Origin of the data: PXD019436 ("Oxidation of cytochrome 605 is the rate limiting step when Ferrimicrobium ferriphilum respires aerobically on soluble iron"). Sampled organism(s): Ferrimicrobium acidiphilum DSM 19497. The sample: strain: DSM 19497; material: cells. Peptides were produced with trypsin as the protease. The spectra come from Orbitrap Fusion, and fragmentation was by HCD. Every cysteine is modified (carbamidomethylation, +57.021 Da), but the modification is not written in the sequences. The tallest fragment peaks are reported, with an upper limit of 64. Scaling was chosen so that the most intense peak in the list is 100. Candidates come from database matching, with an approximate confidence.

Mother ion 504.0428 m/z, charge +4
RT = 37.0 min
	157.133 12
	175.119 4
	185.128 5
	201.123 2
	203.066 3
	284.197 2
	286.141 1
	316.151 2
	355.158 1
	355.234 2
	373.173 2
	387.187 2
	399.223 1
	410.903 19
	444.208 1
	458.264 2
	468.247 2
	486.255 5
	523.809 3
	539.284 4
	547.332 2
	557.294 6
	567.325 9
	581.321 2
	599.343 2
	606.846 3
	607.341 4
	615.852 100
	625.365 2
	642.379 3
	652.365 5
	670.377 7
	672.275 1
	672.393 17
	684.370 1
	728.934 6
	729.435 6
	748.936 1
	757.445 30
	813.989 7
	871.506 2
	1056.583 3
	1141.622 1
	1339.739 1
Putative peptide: ALSDLGLIPSTLREPFKR (99%)
Formula: C91H153N25O26
Calculated mass: 2012.1419 Da
Precursor error: +0.1 ppm
From protein: Leucine--tRNA ligase (leuS, A0A0D8FV22)
Residues: 559-576
Protein's organism: Ferrimicrobium acidiphilum
Precursor neutral mass: 2012.142 Da
Residues whose order the peaks leave open: A1-L2, T11-E14, P15-K17
Matched peaks: y1 (175.119); y4 (547.332); y8++ (523.809); y9++ (567.325); y10++ (615.852); y10+++ (410.903); y11++ (672.393); y12++ (728.934); y13++ (757.445); y14++ (813.989); y15++ (871.506); b2 (185.128); b4 (387.187); b6 (557.294); b7 (670.377); y10-H2O++ (606.846); y10-NH3++ (607.341); y13-NH3++ (748.936); b6-H2O (539.284); b7-H2O (652.365); a2 (157.133); a7 (642.379); int. LS (201.123); int. SD (203.066); int. LGL (284.197); int. DLG (286.141); int. LSD (316.151); int. SDLG (373.173); int. DLGL (399.223); int. PSTLRE (684.370); y12++ 13C (729.435)